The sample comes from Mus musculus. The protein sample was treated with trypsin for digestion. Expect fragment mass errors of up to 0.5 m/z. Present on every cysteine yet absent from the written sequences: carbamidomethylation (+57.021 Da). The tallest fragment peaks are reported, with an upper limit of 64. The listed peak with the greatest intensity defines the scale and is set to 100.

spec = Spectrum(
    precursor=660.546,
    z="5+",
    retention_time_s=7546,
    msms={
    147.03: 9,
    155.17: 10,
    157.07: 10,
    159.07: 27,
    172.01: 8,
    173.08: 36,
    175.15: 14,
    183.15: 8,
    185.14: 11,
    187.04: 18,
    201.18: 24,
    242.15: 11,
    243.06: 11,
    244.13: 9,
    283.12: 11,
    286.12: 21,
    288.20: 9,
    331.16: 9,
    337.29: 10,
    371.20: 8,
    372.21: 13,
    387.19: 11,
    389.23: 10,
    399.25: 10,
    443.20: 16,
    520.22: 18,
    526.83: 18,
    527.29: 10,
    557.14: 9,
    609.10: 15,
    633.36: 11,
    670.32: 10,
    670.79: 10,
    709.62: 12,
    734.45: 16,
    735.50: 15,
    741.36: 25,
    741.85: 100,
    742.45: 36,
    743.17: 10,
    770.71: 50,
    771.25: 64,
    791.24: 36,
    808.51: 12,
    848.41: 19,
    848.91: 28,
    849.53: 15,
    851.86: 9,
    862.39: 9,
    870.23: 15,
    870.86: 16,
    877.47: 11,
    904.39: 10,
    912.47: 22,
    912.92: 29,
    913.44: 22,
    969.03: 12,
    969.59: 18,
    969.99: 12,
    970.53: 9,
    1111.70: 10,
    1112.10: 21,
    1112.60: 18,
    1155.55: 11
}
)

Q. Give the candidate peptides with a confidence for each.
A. VTNGAFTGEISPGMIKDLGATWVVLGHSERR
How sure: 99%
Lower-ranked matches: n/a

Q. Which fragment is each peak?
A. 159.07 immonium W; 173.08 a2; 175.15 y1; 183.15 b2-H2O; 201.18 b2; 331.16 y2; 372.21 b4; 443.20 b5; 526.83 y9++; 734.45 y13++; 741.36 y6; 741.85 y20+++; 770.71 y21+++; 791.24 y14++; 848.91 y15++; 877.47 b9; 912.47 y16++; 969.03 y17++; 1111.70 y20++; 1155.55 y21++

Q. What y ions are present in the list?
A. y1, y2, y6, y9, y13, y14, y15, y16, y17, y20 and y21.

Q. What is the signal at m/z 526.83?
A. Peak m/z 526.83 -> y9++: the last 9 residues (VVLGHSERR), charge 2+.

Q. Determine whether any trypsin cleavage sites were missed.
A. The sequence shows 2: after K16 and R30.

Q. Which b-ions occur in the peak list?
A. b2, b4, b5 and b9.